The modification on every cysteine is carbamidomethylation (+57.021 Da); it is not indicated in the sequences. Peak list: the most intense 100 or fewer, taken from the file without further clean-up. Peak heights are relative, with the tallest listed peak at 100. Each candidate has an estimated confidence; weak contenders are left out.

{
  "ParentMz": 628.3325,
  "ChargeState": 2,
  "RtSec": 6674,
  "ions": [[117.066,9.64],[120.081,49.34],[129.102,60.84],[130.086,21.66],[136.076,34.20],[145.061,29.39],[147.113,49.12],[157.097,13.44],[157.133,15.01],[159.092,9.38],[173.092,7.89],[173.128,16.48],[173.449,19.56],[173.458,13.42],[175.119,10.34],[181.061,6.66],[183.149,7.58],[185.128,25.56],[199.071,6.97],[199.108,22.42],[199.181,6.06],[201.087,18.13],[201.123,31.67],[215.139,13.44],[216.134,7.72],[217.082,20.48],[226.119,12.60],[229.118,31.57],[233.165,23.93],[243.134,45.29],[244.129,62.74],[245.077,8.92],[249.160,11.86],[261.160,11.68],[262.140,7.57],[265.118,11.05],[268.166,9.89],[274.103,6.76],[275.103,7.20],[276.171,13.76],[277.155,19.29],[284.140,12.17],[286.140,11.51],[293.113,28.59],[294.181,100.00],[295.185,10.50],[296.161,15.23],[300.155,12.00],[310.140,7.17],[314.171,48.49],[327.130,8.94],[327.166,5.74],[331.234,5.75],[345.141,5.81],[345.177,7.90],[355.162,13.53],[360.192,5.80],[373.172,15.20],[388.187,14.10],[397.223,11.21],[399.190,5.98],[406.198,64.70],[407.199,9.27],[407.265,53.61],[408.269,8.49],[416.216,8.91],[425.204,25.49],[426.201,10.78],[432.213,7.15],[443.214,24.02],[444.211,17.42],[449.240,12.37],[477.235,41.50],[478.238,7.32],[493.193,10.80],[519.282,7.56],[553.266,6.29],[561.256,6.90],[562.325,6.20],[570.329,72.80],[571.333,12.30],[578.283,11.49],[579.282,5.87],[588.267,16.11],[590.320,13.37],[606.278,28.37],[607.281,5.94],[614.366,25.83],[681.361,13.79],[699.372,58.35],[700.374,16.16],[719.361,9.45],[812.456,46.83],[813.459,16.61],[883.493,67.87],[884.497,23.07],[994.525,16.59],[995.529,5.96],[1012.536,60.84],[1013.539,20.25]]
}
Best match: SGVEAIEYLFK, near certain
Elemental formula: C59H90N12O18 | Monoisotopic mass: 1254.6496 Da | Mass error: +0.7 ppm | Share of listed intensity explained: 78% | Protein: Glutamyl-tRNA reductase (hemA, D5RAQ4) | Species: Fusobacterium nucleatum | Neutral mass: 1254.650 Da | Residues the ladder does not order: S1-G2
Peak annotations: 117.07 is a2, 120.08 is imm(F), 129.10 is y1-H2O, 130.09 is y1-NH3, 136.08 is imm(Y), 145.06 is b2, 147.11 is y1, 157.10 is GV internal, 157.13 is AI-CO internal, 173.09 is EA-CO internal, 185.13 is AI internal, 201.09 is EA internal, 201.12 is VE-CO internal, 215.14 is IE-CO internal, 216.13 is a3, 226.12 is b3-H2O, 229.12 is VE internal, 233.17 is LF-CO internal, 243.13 is IE internal, 244.13 is b3, 261.16 is LF internal, 265.12 is EY-CO internal, 275.10 is EY-H2O internal, 276.17 is y2-H2O, 277.16 is y2-NH3, 286.14 is GVE internal, 293.11 is EY internal, 294.18 is y2, 295.19 is y2 M+1, 296.16 is EAI-H2O internal, 300.16 is VEA internal, 314.17 is EAI internal, 345.18 is a4, 355.16 is b4-H2O, 373.17 is b4, 388.19 is IEY-H2O internal, 406.20 is IEY internal, 407.20 is IEY internal M+1, 407.27 is y3, 408.27 is y3 M+1, 416.22 is a5, 426.20 is b5-H2O, 443.21 is EAIE internal, 444.21 is b5, 477.24 is AIEY internal, 478.24 is AIEY internal M+1, 519.28 is IEYL internal, 553.27 is EYLF internal, 570.33 is y4, 571.33 is y4 M+1, 681.36 is y5-H2O, 699.37 is y5, 700.37 is y5 M+1, 812.46 is y6, 813.46 is y6 M+1, 883.49 is y7, 884.50 is y7 M+1, 994.53 is y8-H2O, 995.53 is y8-H2O M+1, 1012.54 is y8, 1013.54 is y8 M+1

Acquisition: Sampled organism(s): Fusobacterium nucleatum subsp. nucleatum ATCC 23726. Conditions of this sample: strain: ATCC 23726; material: cells; genome: NZ_CP028109.1. Enzymatic digestion was performed using trypsin. Instrument: Orbitrap Fusion; fragmentation: HCD.